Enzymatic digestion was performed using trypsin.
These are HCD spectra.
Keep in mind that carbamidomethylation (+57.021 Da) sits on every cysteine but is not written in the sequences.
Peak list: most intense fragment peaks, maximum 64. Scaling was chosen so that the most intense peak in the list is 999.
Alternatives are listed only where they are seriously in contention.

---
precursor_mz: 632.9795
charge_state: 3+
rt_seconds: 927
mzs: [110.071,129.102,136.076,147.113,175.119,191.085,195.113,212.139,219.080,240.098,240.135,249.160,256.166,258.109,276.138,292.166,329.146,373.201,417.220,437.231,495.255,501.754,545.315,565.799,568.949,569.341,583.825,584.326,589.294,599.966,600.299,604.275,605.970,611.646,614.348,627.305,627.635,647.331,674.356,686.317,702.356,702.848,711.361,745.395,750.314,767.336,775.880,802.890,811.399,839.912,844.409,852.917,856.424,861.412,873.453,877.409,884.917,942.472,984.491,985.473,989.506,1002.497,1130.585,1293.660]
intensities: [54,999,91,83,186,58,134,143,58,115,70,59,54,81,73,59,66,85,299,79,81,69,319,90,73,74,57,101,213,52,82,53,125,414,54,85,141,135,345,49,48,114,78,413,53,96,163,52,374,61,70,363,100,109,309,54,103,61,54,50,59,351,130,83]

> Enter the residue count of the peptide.
Residue count: 16.

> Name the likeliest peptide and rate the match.
KM(ox)AEQYKEQAEKGNAR (99%)

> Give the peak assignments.
175.12 (y1), 417.22 (y4), 545.32 (y5), 674.36 (y6), 745.40 (y7), 373.20 (y7^2), 873.45 (y8), 437.23 (y8^2), 1002.50 (y9), 501.75 (y9^2), 1130.59 (y10), 565.80 (y10^2), 1293.66 (y11), 647.33 (y11^2), 711.36 (y12^2), 775.88 (y13^2), 811.40 (y14^2), 884.92 (y15^2), 276.14 (b2), 604.28 (b5), 767.34 (b6), 856.42 (y8-17), 984.49 (y9-18), 985.47 (y9-17), 702.36 (y12-18^2), 702.85 (y12-17^2), 802.89 (y14-17^2), 852.92 (y15-64^2), 212.14 (b2-64), 750.31 (b6-17), 611.65 (parent-64^3), 627.31 (parent-17^3), 191.09 (M(ox)A-28 internal), 219.08 (M(ox)A internal), 240.10 (EQ-18 internal), 258.11 (EQ internal), 292.17 (YK internal), 329.15 (AEQ internal), 136.08 (immonium Y), 627.64 (parent-17^3+i)

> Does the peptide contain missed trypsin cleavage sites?
3 altogether: after K1, K7 and K12.

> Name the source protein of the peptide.
Myosin-11 (MYH11, P35749), residues 1863 to 1878.

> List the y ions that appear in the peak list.
y1, y4, y5, y6, y7, y8, y9, y10, y11, y12, y13, y14 and y15.